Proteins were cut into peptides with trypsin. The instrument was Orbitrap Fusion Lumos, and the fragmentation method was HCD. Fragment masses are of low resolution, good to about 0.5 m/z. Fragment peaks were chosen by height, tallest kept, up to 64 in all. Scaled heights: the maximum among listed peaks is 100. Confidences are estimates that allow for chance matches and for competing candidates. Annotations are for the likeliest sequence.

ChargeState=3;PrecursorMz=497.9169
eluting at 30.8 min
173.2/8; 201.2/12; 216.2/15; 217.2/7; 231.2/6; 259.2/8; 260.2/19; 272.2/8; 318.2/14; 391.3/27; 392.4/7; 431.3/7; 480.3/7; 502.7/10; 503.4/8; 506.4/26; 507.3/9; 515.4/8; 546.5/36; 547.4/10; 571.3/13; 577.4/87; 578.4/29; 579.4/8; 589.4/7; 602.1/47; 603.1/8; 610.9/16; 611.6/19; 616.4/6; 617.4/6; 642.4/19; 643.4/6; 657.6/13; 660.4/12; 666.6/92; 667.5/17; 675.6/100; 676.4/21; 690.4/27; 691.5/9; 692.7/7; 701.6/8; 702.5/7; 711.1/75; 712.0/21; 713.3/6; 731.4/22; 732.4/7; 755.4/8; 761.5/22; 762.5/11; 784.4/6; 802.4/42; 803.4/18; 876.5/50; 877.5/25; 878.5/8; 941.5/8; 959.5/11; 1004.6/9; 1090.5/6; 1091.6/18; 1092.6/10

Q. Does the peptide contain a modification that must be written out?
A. No, there is none to report.

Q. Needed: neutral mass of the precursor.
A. 1490.729 Da [(m/z − 1.00728) × 3].

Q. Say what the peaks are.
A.
y2 +IK 260.2
y3 +M 391.3
y4 +D 506.4
y5 +A 577.4
y6 +I 690.4
y7 +A 761.5
y8 +D 876.5
y9 +K 1004.6
y9^2 502.7
y10 +S 1091.6
y10^2 546.5
y11^2 +E 610.9
y12^2 +E 675.6
y13^2 +A 711.1
b3 +AAE 272.2
b4^2 +E 201.2
b6 +SK 616.4
b7 +D 731.4
b8 +A 802.4
y11-H2O^2 602.1
y12-H2O^2 666.6
b7-H2O 713.3
b8-H2O 784.4
y3 13C 392.4
y4 13C 507.3
y5 13C 578.4
y6 13C 691.5
b7 13C 732.4
y7 13C 762.5
b8 13C 803.4
y8 13C 877.5
y10 13C 1092.6

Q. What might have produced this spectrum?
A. AAEESKDAIADMIK
Est. probability: 99%

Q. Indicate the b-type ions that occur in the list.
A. b3, b4, b6, b7 and b8.

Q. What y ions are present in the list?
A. y2, y3, y4, y5, y6, y7, y8, y9, y10, y11, y12 and y13.

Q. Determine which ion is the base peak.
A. That peak, m/z 675.6, is y12^2: the last 12 residues (EESKDAIADMIK), charge 2+.